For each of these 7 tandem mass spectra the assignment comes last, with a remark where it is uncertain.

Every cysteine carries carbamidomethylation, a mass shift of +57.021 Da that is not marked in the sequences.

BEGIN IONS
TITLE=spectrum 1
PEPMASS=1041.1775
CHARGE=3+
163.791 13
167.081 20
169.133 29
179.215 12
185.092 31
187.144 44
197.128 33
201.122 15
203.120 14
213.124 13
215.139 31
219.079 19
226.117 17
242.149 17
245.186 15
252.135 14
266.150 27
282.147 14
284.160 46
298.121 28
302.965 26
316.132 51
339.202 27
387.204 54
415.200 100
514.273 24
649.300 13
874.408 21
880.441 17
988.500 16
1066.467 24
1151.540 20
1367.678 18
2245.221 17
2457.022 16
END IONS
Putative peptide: unidentified

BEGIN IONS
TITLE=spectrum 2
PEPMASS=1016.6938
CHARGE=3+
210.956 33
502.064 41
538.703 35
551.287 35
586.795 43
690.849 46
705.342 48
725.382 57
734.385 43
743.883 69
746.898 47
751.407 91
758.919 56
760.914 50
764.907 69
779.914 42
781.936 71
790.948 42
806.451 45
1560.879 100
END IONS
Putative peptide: unassigned

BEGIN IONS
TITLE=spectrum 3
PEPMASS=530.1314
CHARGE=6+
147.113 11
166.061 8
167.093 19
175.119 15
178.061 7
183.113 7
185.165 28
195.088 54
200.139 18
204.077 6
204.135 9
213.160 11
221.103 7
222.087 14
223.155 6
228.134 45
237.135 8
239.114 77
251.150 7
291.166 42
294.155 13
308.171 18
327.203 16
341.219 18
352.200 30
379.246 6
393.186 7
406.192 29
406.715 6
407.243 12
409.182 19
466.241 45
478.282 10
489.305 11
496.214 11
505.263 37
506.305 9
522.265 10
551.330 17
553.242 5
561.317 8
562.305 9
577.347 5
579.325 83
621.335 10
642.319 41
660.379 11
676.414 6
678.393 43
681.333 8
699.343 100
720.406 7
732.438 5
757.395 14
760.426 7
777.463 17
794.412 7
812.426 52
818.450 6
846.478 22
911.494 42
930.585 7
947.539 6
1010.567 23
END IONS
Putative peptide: unassigned

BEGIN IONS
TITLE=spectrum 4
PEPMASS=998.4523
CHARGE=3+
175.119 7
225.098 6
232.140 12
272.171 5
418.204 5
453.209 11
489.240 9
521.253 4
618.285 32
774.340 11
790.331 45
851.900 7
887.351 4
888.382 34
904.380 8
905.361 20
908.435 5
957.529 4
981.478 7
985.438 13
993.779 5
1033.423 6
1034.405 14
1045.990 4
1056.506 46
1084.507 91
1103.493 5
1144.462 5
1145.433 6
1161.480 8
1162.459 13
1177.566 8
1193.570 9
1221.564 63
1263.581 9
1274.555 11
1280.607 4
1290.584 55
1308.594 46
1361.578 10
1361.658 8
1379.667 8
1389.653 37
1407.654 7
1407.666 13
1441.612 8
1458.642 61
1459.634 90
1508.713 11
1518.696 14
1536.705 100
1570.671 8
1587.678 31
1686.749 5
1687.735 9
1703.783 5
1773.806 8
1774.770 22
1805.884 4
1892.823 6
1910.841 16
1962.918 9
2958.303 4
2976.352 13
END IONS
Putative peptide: unidentified

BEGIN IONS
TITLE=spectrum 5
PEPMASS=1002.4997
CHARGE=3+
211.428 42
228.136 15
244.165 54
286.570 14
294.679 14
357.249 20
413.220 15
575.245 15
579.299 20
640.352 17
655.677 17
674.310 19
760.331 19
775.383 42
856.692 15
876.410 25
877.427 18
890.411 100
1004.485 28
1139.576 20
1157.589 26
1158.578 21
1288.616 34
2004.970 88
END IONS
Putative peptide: none found

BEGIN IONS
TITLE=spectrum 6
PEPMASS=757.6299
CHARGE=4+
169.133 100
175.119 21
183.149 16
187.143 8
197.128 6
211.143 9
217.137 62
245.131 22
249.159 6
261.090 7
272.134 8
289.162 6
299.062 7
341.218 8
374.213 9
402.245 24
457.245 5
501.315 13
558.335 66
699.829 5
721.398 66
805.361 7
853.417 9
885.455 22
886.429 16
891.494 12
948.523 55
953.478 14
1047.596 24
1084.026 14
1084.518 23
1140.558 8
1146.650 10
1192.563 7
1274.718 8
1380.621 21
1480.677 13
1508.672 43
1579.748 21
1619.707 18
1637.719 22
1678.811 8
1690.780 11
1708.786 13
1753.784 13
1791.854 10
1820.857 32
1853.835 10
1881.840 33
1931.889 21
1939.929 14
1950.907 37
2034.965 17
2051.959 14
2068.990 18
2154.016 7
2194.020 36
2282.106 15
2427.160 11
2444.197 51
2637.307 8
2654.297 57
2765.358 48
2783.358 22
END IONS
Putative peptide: unknown

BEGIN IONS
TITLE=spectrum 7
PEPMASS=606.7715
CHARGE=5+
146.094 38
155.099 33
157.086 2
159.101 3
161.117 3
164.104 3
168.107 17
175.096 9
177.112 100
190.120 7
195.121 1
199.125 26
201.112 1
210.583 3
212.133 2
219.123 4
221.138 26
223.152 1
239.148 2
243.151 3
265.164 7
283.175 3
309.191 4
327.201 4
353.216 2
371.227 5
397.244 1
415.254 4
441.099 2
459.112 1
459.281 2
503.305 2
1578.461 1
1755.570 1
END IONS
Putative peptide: unassigned

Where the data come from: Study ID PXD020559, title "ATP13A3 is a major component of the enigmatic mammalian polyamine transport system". Sample: Cricetulus griseus. The proteins underwent trypsin digestion. These spectra were measured on Q Exactive HF. Fragment peaks have been charge-reduced to 1+ wherever their charge could be determined.